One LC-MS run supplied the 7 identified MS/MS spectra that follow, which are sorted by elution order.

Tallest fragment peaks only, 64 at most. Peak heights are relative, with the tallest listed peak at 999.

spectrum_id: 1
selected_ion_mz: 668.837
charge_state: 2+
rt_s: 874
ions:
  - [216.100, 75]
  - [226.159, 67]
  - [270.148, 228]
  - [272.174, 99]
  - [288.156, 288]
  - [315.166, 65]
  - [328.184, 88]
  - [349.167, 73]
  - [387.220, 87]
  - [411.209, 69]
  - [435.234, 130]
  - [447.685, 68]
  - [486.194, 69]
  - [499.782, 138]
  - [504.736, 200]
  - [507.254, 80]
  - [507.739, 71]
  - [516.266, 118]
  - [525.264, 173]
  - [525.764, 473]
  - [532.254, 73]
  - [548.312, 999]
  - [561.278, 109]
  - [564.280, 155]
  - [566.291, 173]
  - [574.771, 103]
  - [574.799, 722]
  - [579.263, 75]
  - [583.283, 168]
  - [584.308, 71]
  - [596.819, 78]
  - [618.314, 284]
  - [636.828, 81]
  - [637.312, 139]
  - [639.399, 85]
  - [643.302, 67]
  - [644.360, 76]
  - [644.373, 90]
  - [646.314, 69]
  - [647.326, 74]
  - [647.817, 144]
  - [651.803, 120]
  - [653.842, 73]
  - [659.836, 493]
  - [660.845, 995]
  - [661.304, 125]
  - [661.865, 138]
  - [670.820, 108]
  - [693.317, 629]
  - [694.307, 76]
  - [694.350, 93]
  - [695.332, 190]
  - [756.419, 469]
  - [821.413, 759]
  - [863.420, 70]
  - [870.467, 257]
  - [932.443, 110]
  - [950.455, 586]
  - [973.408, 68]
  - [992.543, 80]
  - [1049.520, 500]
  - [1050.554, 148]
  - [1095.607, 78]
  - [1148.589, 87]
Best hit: TSVVEKEEYPR (99%)
Assigned peaks: 821.41 y(6) | 574.80 y(9) 2+ | 693.32 y(5) | 950.46 y(7) | 1049.52 y(8) | 659.84 p-H2O 2+ | 288.16 b(3) | 618.31 y(10) 2+ | 270.15 b(3)-H2O | 525.26 y(8) 2+ | 566.29 y(9)-NH3 2+ | 564.28 y(4) | 435.23 y(3) | 516.27 b(5) | 932.44 y(7)-H2O | 272.17 y(2) | 328.18 int VVE | 387.22 b(4) | 1148.59 y(9) | 644.36 b(6) | 411.21 y(6) 2+

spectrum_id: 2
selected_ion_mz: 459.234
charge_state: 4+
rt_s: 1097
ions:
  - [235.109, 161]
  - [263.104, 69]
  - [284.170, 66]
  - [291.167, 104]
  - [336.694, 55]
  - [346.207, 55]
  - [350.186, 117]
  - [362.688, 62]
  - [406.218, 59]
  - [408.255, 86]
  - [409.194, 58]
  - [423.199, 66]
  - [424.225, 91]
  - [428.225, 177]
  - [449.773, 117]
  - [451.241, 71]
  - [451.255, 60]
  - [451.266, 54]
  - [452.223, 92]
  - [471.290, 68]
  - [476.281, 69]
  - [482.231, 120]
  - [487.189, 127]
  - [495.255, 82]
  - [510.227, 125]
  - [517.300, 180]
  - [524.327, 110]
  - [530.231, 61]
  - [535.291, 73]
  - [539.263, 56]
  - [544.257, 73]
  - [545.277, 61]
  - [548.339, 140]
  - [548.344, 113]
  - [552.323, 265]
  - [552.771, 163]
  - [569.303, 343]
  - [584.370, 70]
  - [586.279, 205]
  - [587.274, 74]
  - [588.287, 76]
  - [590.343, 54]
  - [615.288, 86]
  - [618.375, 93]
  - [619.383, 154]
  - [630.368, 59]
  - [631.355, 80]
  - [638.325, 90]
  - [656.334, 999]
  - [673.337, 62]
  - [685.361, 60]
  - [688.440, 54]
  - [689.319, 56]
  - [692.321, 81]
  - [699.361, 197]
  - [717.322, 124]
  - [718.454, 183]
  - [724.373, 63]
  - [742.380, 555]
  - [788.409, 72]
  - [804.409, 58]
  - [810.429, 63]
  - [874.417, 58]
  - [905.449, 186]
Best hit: LNRPSMMVYGGSIHSGK (90%)
Assigned peaks: 742.38 y(8) | 699.36 b(6) | 905.45 y(9) | 428.23 y(4) | 717.32 y(14)-NH3 2+ | 350.19 b(6) 2+ | 291.17 y(3) | 544.26 b(15) 3+ | 724.37 y(8)-H2O | 362.69 y(8)-H2O 2+ | 685.36 y(7)

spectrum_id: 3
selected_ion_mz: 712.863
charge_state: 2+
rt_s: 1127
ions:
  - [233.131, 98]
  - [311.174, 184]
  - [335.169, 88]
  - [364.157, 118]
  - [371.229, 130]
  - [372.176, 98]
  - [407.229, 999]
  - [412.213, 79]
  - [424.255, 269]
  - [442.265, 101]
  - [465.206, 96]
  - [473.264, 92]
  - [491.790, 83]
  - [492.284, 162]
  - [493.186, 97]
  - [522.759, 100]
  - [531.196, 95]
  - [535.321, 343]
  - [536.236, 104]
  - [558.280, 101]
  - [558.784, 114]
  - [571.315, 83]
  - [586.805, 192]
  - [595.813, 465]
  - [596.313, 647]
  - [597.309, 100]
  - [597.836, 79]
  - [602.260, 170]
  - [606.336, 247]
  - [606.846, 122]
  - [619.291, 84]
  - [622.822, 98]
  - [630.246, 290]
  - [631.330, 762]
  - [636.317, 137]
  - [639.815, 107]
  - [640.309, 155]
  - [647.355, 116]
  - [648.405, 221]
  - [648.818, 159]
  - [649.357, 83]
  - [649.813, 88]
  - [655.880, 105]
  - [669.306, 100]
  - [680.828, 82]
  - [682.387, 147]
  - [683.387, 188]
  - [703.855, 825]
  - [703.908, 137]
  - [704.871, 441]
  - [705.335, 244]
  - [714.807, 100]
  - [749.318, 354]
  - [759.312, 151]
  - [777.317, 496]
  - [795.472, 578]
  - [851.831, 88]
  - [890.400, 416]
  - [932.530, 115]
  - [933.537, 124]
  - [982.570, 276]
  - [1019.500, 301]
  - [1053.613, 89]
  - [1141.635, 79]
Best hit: YAEEHFIKPYK (99%)
Assigned peaks: 407.23 y(3) | 703.86 p-H2O 2+ | 631.33 y(10) 2+ | 596.31 y(9) 2+ M+1 | 795.47 y(6) | 777.32 b(6) | 595.81 y(9) 2+ | 890.40 b(7) | 749.32 a(6) | 535.32 y(4) | 630.25 b(5) | 648.41 y(5) | 586.81 y(9)-H2O 2+ | 759.31 b(6)-H2O | 933.54 y(7) M+1 | 932.53 y(7) | 558.78 b(9) 2+ M+1 | 639.82 b(10) 2+ | 558.28 b(9) 2+ | 622.82 y(10)-NH3 2+ | 493.19 b(4)

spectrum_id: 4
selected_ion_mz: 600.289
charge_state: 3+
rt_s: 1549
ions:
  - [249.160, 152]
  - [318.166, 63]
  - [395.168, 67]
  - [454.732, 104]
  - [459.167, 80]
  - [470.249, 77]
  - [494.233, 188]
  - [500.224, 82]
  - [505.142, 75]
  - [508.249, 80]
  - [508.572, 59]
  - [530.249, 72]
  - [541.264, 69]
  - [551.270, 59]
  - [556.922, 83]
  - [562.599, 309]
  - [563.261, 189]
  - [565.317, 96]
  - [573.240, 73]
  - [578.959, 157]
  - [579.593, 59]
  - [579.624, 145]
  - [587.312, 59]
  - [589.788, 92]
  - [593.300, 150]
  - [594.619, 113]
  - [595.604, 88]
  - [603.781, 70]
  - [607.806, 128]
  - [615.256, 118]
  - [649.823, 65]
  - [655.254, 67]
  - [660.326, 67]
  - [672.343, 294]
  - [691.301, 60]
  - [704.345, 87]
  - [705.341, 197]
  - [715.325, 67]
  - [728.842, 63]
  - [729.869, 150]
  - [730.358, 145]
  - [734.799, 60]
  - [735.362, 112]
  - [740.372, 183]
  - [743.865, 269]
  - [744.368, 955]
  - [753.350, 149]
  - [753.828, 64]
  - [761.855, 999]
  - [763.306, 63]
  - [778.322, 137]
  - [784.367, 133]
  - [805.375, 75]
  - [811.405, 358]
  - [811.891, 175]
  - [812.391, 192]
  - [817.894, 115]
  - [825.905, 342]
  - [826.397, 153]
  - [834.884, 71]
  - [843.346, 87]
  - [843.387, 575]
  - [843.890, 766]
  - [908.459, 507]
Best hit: IYDSM[+15.9949]HKPAFVFDGR (99%)
Assigned peaks: 761.86 y(13) 2+ | 843.89 y(14) 2+ M+1 | 843.39 y(14) 2+ | 908.46 y(8) | 811.41 y(7) | 672.34 y(12)-CH4SO 2+ | 494.23 y(4) | 740.37 y(6) | 578.96 p-CH4SO 3+ | 249.16 a(2) | 593.30 y(5) | 753.35 y(13)-NH3 2+ | 784.37 b(13) 2+ | 594.62 p-NH3 3+ | 454.73 y(8) 2+ | 704.35 y(12) 2+ | 500.22 int SM[+15.9949]HK | 530.25 b(9) 2+ | 834.88 y(14)-NH3 2+ | 603.78 b(10) 2+ | 763.31 b(6) | 587.31 y(10) 2+

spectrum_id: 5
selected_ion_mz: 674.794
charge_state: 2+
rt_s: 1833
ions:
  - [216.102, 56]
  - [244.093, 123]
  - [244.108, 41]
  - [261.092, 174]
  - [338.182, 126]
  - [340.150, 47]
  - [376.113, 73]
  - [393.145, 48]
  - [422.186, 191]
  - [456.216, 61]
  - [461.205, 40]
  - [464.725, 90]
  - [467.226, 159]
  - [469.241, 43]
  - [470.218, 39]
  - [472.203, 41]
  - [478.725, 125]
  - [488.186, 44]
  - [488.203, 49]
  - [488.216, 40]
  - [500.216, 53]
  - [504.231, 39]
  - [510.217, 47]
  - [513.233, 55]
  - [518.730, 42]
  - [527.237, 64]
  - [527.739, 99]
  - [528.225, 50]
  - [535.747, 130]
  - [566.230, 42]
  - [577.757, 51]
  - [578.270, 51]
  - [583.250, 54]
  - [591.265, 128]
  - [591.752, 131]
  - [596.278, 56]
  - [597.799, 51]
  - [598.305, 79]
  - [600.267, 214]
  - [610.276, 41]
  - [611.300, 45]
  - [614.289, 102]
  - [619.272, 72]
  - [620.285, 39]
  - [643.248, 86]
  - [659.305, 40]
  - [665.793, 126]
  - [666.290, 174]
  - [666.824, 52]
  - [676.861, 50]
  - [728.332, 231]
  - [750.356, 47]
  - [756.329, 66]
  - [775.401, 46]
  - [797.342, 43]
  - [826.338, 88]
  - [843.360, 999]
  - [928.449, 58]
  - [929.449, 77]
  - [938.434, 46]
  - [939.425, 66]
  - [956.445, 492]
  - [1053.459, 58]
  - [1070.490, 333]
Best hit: SLHEFNDLNEM (99%)
Assigned peaks: 843.36 b(7) | 956.45 b(8) | 1070.49 b(9) | 728.33 b(6) | 600.27 b(10) 2+ | 422.19 b(7) 2+ | 261.09 y(2)-H2O | 666.29 p-NH3 2+ | 467.23 b(4) | 591.75 b(10)-NH3 2+ | 535.75 b(9) 2+ | 591.27 b(10)-H2O 2+ | 665.79 p-H2O 2+ | 338.18 b(3) | 478.73 b(8) 2+ | 244.09 int NE | 614.29 b(5) | 826.34 b(7)-NH3 | 376.11 y(3)-NH3 | 939.43 b(8)-NH3 | 527.24 b(9)-NH3 2+ | 928.45 a(8) | 1053.46 b(9)-NH3 | 596.28 b(5)-H2O | 393.15 y(3) | 938.43 b(8)-H2O | 566.23 y(9)-NH3 2+ | 472.20 int DLNE | 488.22 y(4)-H2O | 470.22 b(8)-NH3 2+

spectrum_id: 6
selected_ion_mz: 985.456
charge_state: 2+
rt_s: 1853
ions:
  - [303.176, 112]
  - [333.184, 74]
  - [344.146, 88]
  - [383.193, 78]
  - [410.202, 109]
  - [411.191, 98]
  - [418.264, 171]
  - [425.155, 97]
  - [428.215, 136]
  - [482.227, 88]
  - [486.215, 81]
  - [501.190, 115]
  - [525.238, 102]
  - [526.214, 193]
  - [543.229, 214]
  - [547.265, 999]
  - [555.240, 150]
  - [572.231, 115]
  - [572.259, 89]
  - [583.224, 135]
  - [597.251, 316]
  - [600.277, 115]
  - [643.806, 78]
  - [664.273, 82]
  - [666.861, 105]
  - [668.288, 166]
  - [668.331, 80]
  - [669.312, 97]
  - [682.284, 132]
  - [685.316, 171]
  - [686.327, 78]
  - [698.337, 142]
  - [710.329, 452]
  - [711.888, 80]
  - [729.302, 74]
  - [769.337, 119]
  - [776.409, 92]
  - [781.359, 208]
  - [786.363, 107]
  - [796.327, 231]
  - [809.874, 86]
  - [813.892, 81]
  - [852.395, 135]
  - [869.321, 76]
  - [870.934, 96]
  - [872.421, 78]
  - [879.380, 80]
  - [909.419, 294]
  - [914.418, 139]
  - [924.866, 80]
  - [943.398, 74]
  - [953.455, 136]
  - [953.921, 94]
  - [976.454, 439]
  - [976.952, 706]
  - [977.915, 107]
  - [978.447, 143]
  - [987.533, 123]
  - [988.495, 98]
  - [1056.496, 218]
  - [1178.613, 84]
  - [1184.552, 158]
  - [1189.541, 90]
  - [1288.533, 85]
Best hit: QADTDAAIQFGAAYPM[+15.9949]GAR (90%)
Assigned peaks: 547.27 y(5) | 976.95 p-NH3 2+ | 710.33 y(6) | 976.45 p-H2O 2+ | 909.42 y(9) | 1056.50 y(10) | 781.36 y(7) | 1184.55 y(11) | 914.42 b(9) | 953.46 p-CH4SO 2+ | 852.40 y(8) | 769.34 b(8)-NH3 | 303.18 y(3) | 786.36 b(8) | 1189.54 b(12)

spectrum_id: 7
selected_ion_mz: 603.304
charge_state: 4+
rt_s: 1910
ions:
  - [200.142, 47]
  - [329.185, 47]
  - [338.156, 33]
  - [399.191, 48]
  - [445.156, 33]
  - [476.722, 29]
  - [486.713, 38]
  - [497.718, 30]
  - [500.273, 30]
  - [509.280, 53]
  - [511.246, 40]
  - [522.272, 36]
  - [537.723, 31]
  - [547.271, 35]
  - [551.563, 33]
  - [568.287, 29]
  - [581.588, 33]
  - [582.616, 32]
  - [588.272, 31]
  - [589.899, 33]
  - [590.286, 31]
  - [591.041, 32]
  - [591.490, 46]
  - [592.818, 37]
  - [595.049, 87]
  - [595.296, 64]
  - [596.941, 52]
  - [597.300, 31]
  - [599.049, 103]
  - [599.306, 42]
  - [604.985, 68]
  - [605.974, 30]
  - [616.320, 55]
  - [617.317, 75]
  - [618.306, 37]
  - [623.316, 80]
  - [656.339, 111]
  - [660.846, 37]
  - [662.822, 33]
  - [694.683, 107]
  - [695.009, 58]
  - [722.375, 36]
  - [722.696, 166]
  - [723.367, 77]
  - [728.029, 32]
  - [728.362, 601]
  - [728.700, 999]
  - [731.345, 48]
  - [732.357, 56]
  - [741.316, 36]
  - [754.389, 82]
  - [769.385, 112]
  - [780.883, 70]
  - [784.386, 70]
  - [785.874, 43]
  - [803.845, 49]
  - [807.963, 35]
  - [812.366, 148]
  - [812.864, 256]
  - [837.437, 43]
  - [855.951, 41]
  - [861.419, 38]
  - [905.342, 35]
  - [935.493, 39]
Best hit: NITDVGHIVDDVDEGEDKIAKK (90%)
Assigned peaks: 728.70 y(20) 3+ M+1 | 728.36 y(20) 3+ | 656.34 y(18) 3+ | 694.68 y(19) 3+ | 599.05 p-NH3 4+ | 623.32 y(17) 3+ | 780.88 y(14) 2+ | 616.32 y(11) 2+ | 509.28 y(9) 2+ | 731.35 y(13) 2+ | 200.14 a(2) | 329.19 b(3) | 837.44 y(15) 2+ | 445.16 int DDVD | 590.29 b(11) 2+ | 500.27 y(9)-H2O 2+

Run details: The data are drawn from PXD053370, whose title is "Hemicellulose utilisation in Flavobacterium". Sample species: Flavobacterium sp. F52. Sample details: material: whole cells; medium: minimal A medium with glucose. Cleavage enzyme: trypsin. Measured on Orbitrap Fusion.